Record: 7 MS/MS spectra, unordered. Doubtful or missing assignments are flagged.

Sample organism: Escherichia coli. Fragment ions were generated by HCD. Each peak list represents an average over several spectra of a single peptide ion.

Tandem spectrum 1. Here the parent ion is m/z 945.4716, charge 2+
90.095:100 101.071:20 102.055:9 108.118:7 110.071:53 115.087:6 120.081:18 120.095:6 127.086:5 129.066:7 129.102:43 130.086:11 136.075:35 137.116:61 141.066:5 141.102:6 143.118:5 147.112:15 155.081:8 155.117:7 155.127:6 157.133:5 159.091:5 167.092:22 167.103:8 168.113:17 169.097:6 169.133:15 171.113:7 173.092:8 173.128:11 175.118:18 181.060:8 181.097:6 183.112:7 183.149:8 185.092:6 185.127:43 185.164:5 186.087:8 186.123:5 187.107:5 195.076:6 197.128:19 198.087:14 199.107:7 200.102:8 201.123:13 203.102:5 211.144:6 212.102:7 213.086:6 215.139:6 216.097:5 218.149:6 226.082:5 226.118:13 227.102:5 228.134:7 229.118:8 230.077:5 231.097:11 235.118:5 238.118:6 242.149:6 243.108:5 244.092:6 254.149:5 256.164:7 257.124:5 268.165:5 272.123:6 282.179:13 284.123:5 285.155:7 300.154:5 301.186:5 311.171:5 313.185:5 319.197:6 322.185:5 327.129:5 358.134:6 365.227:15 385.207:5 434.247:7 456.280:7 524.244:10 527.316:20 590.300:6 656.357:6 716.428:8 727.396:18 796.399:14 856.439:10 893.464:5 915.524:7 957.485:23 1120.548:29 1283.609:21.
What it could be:
#1 K[+8.0142]LDNQYYTEAEASLAR[+10.0083], 99%
Bonds covered: 11 of 15 | Protein's organism: Escherichia coli
Peak assignments: [(101.07, "imm Q"), (102.06, "imm E"), (136.08, "imm Y"), (185.13, "y1"), (256.16, "y2"), (272.12, "internal AEA"), (358.13, "internal DNQ"), (365.23, "b3"), (456.28, "y4"), (527.32, "y5"), (590.30, "b5-NH3"), (656.36, "y6"), (727.40, "y7"), (856.44, "y8"), (957.49, "y9"), (1120.55, "y10"), (1283.61, "y11")]

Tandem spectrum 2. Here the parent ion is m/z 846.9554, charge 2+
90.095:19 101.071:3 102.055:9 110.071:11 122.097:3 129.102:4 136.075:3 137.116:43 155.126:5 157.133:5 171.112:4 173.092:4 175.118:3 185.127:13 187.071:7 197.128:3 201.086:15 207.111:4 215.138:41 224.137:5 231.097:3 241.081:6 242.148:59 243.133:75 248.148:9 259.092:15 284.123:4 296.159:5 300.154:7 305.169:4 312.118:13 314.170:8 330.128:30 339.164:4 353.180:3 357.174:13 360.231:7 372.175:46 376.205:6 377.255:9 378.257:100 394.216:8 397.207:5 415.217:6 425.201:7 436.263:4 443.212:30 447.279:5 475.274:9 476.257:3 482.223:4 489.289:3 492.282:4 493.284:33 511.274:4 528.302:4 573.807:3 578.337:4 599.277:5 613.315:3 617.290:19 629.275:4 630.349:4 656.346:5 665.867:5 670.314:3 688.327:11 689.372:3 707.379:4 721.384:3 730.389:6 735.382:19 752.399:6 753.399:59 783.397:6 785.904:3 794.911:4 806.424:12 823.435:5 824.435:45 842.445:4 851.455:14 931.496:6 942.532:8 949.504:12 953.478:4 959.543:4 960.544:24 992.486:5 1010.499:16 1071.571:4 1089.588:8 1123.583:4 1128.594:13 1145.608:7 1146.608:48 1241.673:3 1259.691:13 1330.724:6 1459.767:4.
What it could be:
#1 IEEALGEK[+8.0142]APYNGR[+10.0083]K, 90%
Bonds covered: 5 of 14 | Protein's organism: Escherichia coli
Peak assignments: [(102.06, "imm E"), (129.10, "y1-H2O"), (136.08, "imm Y"), (215.14, "a2"), (243.13, "b2"), (372.18, "b3"), (415.22, "a4"), (425.20, "b4-H2O"), (443.21, "b4"), (613.32, "b6"), (931.50, "b9-H2O"), (949.50, "b9")]

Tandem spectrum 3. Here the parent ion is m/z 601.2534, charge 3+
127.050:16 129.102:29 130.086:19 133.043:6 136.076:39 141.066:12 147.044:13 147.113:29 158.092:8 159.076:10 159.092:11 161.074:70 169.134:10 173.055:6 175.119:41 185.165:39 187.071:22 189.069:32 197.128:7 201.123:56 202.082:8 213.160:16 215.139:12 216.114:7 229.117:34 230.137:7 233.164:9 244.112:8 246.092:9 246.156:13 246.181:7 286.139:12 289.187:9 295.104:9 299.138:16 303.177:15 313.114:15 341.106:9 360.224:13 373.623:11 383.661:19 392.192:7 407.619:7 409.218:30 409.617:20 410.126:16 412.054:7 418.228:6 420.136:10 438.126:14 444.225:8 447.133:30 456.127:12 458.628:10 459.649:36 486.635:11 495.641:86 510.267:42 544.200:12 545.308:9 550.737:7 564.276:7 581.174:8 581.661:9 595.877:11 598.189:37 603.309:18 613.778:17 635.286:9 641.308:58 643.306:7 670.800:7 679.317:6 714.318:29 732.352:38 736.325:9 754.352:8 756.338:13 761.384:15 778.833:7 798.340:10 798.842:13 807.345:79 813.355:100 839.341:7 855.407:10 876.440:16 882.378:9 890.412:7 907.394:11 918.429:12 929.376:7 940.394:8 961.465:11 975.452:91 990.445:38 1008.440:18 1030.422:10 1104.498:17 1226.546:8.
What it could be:
#1 GMGESNPVTGNTC[+57.0215]DNVK plus a sodium ion in place of a proton (+21.982 Da), site not determined, 99%
Protein's organism: Escherichia coli
Peak assignments: [(129.10, "y1-H2O"), (130.09, "y1-NH3"), (133.04, "imm C(cam)"), (147.11, "y1"), (161.07, "a2"), (189.07, "b2"), (246.09, "b3"), (246.18, "y2"), (360.22, "y3"), (613.78, "y11++"), (670.80, "y12++"), (714.32, "y13++"), (778.83, "y14++"), (798.34, "y15-H2O++"), (798.84, "y15-H2O++ isotope"), (807.35, "y15++"), (929.38, "y8"), (1030.42, "y9"), (1226.55, "y11")]

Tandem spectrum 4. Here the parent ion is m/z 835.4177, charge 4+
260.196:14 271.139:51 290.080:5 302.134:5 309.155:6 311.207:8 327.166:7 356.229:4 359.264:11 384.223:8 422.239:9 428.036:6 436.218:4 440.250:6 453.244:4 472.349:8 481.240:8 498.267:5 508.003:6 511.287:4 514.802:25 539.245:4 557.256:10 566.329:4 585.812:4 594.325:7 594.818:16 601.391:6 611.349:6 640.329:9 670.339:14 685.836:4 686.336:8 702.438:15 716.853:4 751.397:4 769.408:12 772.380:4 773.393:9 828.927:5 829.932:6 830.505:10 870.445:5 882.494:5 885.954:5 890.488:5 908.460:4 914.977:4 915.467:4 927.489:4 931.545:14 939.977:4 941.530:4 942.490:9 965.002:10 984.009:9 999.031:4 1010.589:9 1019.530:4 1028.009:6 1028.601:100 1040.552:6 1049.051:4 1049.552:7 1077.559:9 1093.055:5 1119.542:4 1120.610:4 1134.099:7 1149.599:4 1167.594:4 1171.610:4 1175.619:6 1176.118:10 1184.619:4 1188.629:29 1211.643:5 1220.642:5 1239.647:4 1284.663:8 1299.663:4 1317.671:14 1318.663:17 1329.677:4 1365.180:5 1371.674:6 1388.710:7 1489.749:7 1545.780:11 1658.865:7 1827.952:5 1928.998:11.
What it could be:
#1 LSLGFSHPVDHQLPAGIT[+79.9663]AEC[+57.0215]PTQTEIVLK, 80%
#2 LSLGFS[+79.9663]HPVDHQLPAGITAEC[+57.0215]PTQTEIVLK, 5%
#3 another sequence or form, 15%
Protein's organism: Escherichia coli
Peak assignments (best match): [(260.20, "y2"), (290.08, "internal EC[+57.0215]"), (309.16, "internal PTQ-H2O"), (327.17, "internal PTQ"), (359.26, "y3"), (472.35, "y4"), (514.80, "y9++"), (557.26, "internal PTQTE"), (585.81, "y10-H2O++"), (594.82, "y10++"), (601.39, "y5"), (670.34, "internal PTQTEI"), (702.44, "y6"), (828.93, "b16++"), (830.51, "y7"), (931.55, "y8"), (1010.59, "y9-H2O"), (1028.60, "y9"), (1171.61, "y10-NH3"), (1188.63, "y10"), (1299.66, "y11-H2O"), (1317.67, "y11"), (1318.66, "b12"), (1371.67, "y12-NH3"), (1388.71, "y12")]

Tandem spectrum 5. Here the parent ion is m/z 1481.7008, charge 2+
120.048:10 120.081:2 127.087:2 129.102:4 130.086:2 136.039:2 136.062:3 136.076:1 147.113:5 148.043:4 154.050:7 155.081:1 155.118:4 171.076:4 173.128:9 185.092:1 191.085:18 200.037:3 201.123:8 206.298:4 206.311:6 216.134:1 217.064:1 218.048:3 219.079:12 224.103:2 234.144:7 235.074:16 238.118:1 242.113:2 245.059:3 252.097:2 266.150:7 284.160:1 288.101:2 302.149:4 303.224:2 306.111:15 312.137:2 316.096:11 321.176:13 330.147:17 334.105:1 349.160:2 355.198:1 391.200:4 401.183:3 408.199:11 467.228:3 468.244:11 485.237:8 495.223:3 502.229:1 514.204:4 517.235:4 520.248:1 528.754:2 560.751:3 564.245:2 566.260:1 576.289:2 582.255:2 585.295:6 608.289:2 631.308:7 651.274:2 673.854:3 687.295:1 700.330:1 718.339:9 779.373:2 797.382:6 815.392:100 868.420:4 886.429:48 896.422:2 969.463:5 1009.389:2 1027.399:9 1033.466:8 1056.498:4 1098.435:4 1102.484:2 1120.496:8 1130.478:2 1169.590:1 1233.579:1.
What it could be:
#1 EEVGFGANDLT[+79.9663]FLKKLSM[+15.9949]APSYFSSK, 85%
#2 another sequence or form, 15%
Bonds covered: 11 of 25 | Protein's organism: Escherichia coli
Peak assignments: [(120.08, "imm F"), (129.10, "y1-H2O"), (130.09, "y1-NH3"), (136.08, "imm Y"), (147.11, "y1"), (173.13, "internal LS-CO"), (185.09, "internal PS"), (191.09, "internal M[+15.9949]A-CO"), (201.12, "internal LS"), (216.13, "y2-H2O"), (217.06, "internal SM[+15.9949]-H2O"), (219.08, "internal M[+15.9949]A"), (234.14, "y2"), (235.07, "internal SM[+15.9949]"), (288.10, "internal SM[+15.9949]A-H2O"), (306.11, "internal SM[+15.9949]A"), (321.18, "y3"), (468.24, "y4"), (495.22, "internal PSYF"), (582.26, "internal PSYFS"), (631.31, "y5"), (700.33, "y6-H2O"), (718.34, "y6"), (797.38, "y7-H2O"), (815.39, "y7"), (868.42, "y8-H2O"), (886.43, "y8"), (969.46, "y9-CH4SO"), (1033.47, "y9"), (1056.50, "y10-CH4SO"), (1102.48, "y10-H2O"), (1120.50, "y10"), (1169.59, "y11-CH4SO"), (1233.58, "y11")]

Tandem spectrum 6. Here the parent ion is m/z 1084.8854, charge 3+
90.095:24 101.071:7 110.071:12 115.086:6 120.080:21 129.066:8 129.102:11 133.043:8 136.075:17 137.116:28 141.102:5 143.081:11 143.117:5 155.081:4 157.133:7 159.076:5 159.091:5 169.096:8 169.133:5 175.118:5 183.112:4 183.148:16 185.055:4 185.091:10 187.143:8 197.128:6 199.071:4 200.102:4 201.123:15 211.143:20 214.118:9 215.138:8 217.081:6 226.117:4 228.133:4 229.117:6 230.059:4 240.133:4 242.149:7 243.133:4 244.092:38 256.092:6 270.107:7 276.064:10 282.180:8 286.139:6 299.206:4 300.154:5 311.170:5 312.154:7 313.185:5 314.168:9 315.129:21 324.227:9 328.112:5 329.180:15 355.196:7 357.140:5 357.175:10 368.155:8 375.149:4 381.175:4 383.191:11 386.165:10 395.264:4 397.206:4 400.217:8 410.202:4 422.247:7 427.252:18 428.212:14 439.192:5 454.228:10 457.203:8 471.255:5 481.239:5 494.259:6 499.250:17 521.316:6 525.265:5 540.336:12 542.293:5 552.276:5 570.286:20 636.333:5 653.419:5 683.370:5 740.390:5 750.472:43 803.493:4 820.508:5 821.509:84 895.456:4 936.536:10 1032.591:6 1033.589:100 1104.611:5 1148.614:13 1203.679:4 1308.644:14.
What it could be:
#1 AGDIAAAIGLK[+57.0215]DVT[+57.0215]TGDTLC[+57.0215]DPDAPIILER[+57.0215], 45%
#2 AGDIAAAIGLKDVT[+57.0215]TGDTLC[+57.0215]DPDAPIILE[+57.0215]R[+57.0215], 10%
#3 AGDIAAAIGLKDVT[+57.0215]TGDTLC[+57.0215]D[+57.0215]PDAPIILER[+57.0215], 10%
#4 AGDIAAAIGLKDVT[+57.0215]TGDTLC[+57.0215]DPD[+57.0215]APIILER[+57.0215], 10%
#5 another sequence or form, 25%
Peak assignments (best match): [(101.07, "a2"), (129.07, "b2"), (133.04, "imm C(cam)"), (244.09, "b3"), (329.18, "a4"), (357.18, "b4"), (400.22, "a5"), (410.20, "b5-H2O"), (428.21, "b5"), (471.26, "a6"), (481.24, "b6-H2O"), (499.25, "b6"), (542.29, "a7"), (552.28, "b7-H2O"), (570.29, "b7"), (683.37, "b8"), (740.39, "b9")]

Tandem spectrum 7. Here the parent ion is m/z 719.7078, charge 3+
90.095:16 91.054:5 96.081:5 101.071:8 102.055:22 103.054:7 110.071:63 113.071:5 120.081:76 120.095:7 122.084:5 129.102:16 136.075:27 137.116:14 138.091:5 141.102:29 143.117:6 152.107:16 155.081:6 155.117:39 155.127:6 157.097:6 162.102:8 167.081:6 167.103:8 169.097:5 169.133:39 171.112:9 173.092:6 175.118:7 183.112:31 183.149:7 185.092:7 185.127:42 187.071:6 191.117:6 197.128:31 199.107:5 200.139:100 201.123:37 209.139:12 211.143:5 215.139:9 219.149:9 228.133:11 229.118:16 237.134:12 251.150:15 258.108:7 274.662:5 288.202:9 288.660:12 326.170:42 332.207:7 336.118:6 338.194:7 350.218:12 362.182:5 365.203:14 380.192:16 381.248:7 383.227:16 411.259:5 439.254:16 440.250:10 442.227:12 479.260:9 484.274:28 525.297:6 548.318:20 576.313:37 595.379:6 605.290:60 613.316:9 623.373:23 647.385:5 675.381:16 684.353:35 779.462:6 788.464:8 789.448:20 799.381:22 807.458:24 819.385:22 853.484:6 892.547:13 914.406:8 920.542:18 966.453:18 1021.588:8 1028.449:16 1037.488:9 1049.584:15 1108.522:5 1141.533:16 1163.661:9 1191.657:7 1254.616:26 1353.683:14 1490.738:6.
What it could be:
#1 ITR[+10.0083]IEPSLEAAFVDYGAER[+10.0083], 99%
Bonds covered: 12 of 18 | Protein's organism: Escherichia coli
Peak assignments: [(102.06, "imm E"), (120.08, "imm F"), (136.08, "imm Y"), (185.13, "y1"), (197.13, "b2-H2O"), (215.14, "b2"), (258.11, "internal GAE"), (336.12, "internal DYG"), (381.25, "b3"), (442.23, "y4"), (525.30, "b9++"), (595.38, "a5"), (605.29, "y5"), (623.37, "b5"), (779.46, "a7"), (789.45, "b7-H2O"), (807.46, "b7"), (819.39, "y7"), (892.55, "a8"), (920.54, "b8"), (966.45, "y8"), (1021.59, "a9"), (1037.49, "y9"), (1049.58, "b9"), (1108.52, "y10"), (1163.66, "a11"), (1191.66, "b11")]